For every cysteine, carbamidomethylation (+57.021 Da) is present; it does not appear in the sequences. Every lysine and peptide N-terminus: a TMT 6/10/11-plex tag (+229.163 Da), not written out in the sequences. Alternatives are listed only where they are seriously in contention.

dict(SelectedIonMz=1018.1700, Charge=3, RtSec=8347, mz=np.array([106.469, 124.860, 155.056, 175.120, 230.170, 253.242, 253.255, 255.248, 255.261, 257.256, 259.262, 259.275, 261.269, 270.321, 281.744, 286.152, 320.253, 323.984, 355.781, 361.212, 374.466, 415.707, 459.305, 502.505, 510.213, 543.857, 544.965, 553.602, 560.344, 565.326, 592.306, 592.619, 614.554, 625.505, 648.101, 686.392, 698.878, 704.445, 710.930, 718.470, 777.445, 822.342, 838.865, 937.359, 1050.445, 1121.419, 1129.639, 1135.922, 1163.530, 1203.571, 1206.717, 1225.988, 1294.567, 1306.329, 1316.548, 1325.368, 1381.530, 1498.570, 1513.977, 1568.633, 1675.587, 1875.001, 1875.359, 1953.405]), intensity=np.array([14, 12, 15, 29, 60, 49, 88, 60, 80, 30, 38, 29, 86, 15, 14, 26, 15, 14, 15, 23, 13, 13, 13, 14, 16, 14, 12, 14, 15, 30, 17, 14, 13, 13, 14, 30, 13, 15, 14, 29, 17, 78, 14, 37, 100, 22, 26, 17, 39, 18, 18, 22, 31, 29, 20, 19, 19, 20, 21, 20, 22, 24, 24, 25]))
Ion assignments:
175.120 → y1
230.170 → whole tag
286.152 → y2-NH3
361.212 → b1
565.326 → b6++
686.392 → b8++
718.470 → b2
822.342 → y6
937.359 → y7
1050.445 → y8
1129.639 → b6
1163.530 → y9
1294.567 → y10
1568.633 → y12
Suggested sequence: MKPGQEIELCNMILDCCAQQR
Probability: 99%
Alternatives: none in contention
PTMs: only the fixed ones; Elemental formula: C120[13C]8H216N34[15N]2O39S5; Calculated monoisotopic mass: 3051.4838 Da; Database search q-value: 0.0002; From protein: Pre-mRNA-splicing factor CWC22 (MGAL_10B027643, A0A8B6H3T7); Order not shown by the fragments: P3-E6, I7-E8, C10-N11, C16-Q20

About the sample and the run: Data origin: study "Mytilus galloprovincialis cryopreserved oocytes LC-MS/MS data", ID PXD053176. The sample material stems from Mytilus galloprovincialis. The sample: material: oocytes; multiplexed conditions: seawater control, DMSO 1.5 M, ethylene glycol 1.5 M, each cryoprotectant with flash freezing or monitored slow freezing; fraction: 6. Digestion enzyme: trypsin. Tandem mass spectra were obtained on LTQ Orbitrap Elite.